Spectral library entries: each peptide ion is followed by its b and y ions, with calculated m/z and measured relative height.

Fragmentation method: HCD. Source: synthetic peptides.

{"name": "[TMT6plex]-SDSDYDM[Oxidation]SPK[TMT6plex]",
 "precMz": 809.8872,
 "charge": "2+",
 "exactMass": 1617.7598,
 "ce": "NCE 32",
 "mzs": [317.202, 376.276, 432.229, 473.328, 519.261, 560.361, 634.288, 707.396, 797.352, 822.423, 912.378, 985.486, 1059.414, 1100.513, 1146.446, 1187.545, 1302.572],
 "intensities": [110, 110, 490, 769, 60, 220, 679, 410, 130, 50, 999, 260, 90, 30, 150, 160, 30],
 "assignment": ["b1", "y1", "b2", "y2", "b3", "y3", "b4", "y4", "b5", "y5", "b6", "y6", "b7", "y7", "b8", "y8", "y9"]}

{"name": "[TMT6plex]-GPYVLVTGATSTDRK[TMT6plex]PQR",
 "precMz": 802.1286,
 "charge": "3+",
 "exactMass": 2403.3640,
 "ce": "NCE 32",
 "mzs": [175.119, 287.192, 457.298, 1059.597, 1115.633, 1491.789],
 "intensities": [200, 200, 999, 200, 400, 200],
 "assignment": ["y1", "b1", "y5^2", "y17^2", "b17^2", "b13"]}

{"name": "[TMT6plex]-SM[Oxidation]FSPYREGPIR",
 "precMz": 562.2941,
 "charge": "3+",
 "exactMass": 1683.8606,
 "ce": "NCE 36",
 "mzs": [175.119, 288.203, 317.202, 364.214, 385.256, 442.277, 445.746, 464.238, 494.272, 537.788, 557.781, 571.320, 611.306, 650.813, 698.338, 699.340, 755.882],
 "intensities": [999, 30, 140, 20, 60, 500, 30, 230, 320, 70, 40, 300, 260, 160, 110, 90, 60],
 "assignment": ["y1", "y2", "b1", "y6^2", "y3", "y4", "y7^2", "b2", "y8^2", "y9^2", "b7^2", "y5", "b3", "b9^2", "b4", "b10^2", "b11^2"]}

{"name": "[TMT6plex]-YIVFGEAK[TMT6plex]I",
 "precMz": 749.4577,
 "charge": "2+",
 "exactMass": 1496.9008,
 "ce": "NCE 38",
 "mzs": [393.234, 489.360, 506.318, 560.397, 605.386, 683.910, 689.440, 746.461, 752.454, 809.476, 893.529, 938.518, 992.598, 1009.556, 1105.682],
 "intensities": [999, 220, 809, 330, 539, 130, 70, 350, 200, 80, 400, 190, 320, 100, 170],
 "assignment": ["b1", "y2", "b2", "y3", "b3", "b8^2", "y4", "y5", "b4", "b5", "y6", "b6", "y7", "b7", "y8"]}

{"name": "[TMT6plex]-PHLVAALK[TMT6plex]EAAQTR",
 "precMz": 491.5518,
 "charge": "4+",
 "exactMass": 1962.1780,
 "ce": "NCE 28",
 "mzs": [175.119, 232.645, 289.187, 338.721, 374.239, 404.225, 409.758, 430.288, 462.947, 464.282, 466.300, 473.303, 475.262, 496.982, 500.642, 516.804, 546.299, 573.346, 577.366, 608.864, 644.383, 675.342, 676.434, 693.917, 750.459, 818.509],
 "intensities": [20, 190, 569, 310, 240, 20, 110, 100, 20, 500, 30, 70, 80, 30, 10, 210, 50, 180, 150, 340, 999, 70, 10, 400, 30, 10],
 "assignment": ["y1", "b2^2", "b3^2", "b4^2", "b5^2", "y3", "b6^2", "b8^3", "y11^3", "b2", "b7^2", "b9^3", "y4", "b10^3", "y12^3", "y7^2", "y5", "y8^2", "b3", "y9^2", "y10^2", "y6", "b4", "y11^2", "y12^2", "b6"]}

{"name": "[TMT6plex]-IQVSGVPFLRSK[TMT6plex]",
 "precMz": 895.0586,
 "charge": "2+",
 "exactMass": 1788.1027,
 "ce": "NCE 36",
 "mzs": [343.254, 376.276, 463.308, 471.313, 488.811, 570.381, 657.413, 663.908, 707.424, 714.435, 723.935, 813.503, 976.614, 1057.624, 1132.704, 1219.736, 1318.804, 1413.842, 1446.863],
 "intensities": [999, 892, 204, 956, 64, 419, 322, 107, 43, 473, 247, 634, 698, 86, 290, 666, 526, 97, 644],
 "assignment": ["b1", "y1", "y2", "b2", "y6^2", "b3", "b4", "b10^2", "b11^2", "b5", "y11^2", "b6", "y6", "b8", "y8", "y9", "y10", "b11", "y11"]}

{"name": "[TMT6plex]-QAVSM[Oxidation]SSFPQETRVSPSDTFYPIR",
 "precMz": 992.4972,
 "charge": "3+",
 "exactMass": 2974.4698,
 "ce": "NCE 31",
 "mzs": [175.119, 358.229, 385.256, 429.266, 528.334, 769.902, 796.435, 946.979, 1020.513, 1083.534, 1090.528, 1095.547, 1182.579, 1309.631],
 "intensities": [333, 500, 166, 333, 500, 666, 999, 166, 166, 166, 500, 166, 333, 166],
 "assignment": ["y1", "b1", "y3", "b2", "b3", "y13^2", "y6", "y16^2", "y17^2", "b8", "b18^2", "y9", "y10", "y23^2"]}

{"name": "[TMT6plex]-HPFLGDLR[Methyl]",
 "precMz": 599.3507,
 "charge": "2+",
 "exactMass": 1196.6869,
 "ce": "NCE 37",
 "mzs": [189.135, 302.219, 362.721, 367.229, 417.246, 448.745, 464.282, 474.267, 587.351, 611.350, 724.434, 734.420, 781.456, 831.472, 896.483],
 "intensities": [280, 999, 10, 569, 10, 50, 10, 10, 20, 40, 30, 20, 20, 400, 210],
 "assignment": ["y1", "y2", "b4^2", "b1", "y3", "b6^2", "b2", "y4", "y5", "b3", "b4", "y6", "b5", "y7", "b6"]}

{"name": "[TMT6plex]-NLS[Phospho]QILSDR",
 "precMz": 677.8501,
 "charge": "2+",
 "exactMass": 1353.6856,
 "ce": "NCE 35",
 "mzs": [175.119, 290.146, 344.213, 377.178, 457.297, 490.262, 603.346, 731.405, 865.438, 978.522, 1180.581],
 "intensities": [999, 60, 390, 170, 200, 220, 100, 200, 80, 50, 30],
 "assignment": ["y1", "y2", "b1", "y3", "b2", "y4", "y5", "y6", "b5", "b6", "b8"]}

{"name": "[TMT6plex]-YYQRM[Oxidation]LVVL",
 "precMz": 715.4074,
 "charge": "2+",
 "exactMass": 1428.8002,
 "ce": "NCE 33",
 "mzs": [132.102, 231.170, 393.234, 420.732, 494.250, 519.294, 550.792, 556.297, 600.326, 649.860, 840.457, 874.518, 1037.581],
 "intensities": [45, 329, 318, 261, 136, 68, 272, 114, 874, 999, 45, 34, 91],
 "assignment": ["y1", "y2", "b1", "b4^2", "b5^2", "y8^2", "b6^2", "b2", "b7^2", "b8^2", "b4", "y7", "y8"]}

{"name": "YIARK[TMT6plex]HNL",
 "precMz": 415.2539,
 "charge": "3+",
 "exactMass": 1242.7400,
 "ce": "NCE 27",
 "mzs": [132.102, 246.145, 277.155, 431.279, 484.304, 499.809, 540.846, 556.830],
 "intensities": [30, 60, 50, 30, 999, 380, 569, 100],
 "assignment": ["y1", "y2", "b2", "b5^2", "y6^2", "b6^2", "y7^2", "b7^2"]}

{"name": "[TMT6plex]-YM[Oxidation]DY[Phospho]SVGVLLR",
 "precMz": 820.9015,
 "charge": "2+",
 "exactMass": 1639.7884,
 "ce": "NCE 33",
 "mzs": [175.119, 288.203, 393.234, 401.287, 500.355, 540.269, 557.377, 655.296, 656.445, 743.477, 898.326, 985.358, 986.507, 1101.534, 1141.447, 1240.516, 1248.569, 1353.600, 1466.684],
 "intensities": [999, 260, 559, 340, 90, 70, 220, 320, 90, 60, 30, 50, 360, 100, 110, 150, 60, 100, 100],
 "assignment": ["y1", "y2", "b1", "y3", "y4", "b2", "y5", "b3", "y6", "y7", "b4", "b5", "y8", "y9", "b7", "b8", "y10", "b9", "b10"]}

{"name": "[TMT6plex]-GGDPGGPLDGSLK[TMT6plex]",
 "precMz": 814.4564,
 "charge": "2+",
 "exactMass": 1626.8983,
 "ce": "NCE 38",
 "mzs": [287.192, 344.213, 376.276, 459.240, 489.360, 556.293, 576.392, 585.340, 613.314, 633.413, 670.336, 748.440, 767.389, 861.524, 880.473, 958.577, 995.500, 1015.599, 1169.673],
 "intensities": [30, 60, 200, 999, 50, 10, 40, 20, 40, 470, 80, 180, 20, 20, 40, 40, 110, 30, 120],
 "assignment": ["b1", "b2", "y1", "b3", "y2", "b4", "y3", "y10^2", "b5", "y4", "b6", "y5", "b7", "y6", "b8", "y7", "b9", "y8", "y10"]}

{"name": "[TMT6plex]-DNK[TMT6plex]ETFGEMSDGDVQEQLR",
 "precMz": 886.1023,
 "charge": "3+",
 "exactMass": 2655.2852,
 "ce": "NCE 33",
 "mzs": [175.119, 288.203, 337.185, 345.197, 408.753, 416.262, 473.274, 523.798, 545.304, 597.332, 625.843, 673.363, 690.364, 755.884, 772.431, 799.400, 816.498, 856.914, 887.458, 942.938, 944.480, 1046.588, 1059.506, 1146.539, 1156.555, 1241.594, 1277.579, 1379.721, 1406.622, 1463.643, 1610.712, 1711.759],
 "intensities": [694, 111, 28, 416, 83, 250, 305, 250, 111, 222, 361, 166, 694, 166, 999, 111, 55, 333, 83, 694, 999, 55, 194, 305, 139, 55, 250, 55, 55, 250, 83, 83],
 "assignment": ["y1", "y2", "y5^2", "b1", "b3^2", "y3", "b4^2", "b5^2", "y4", "b6^2", "b7^2", "y5", "b8^2", "b9^2", "y6", "b10^2", "b3", "b11^2", "y7", "b13^2", "y8", "b5", "y9", "y10", "y18^2", "b18^2", "y11", "b8", "y12", "y13", "y14", "y15"]}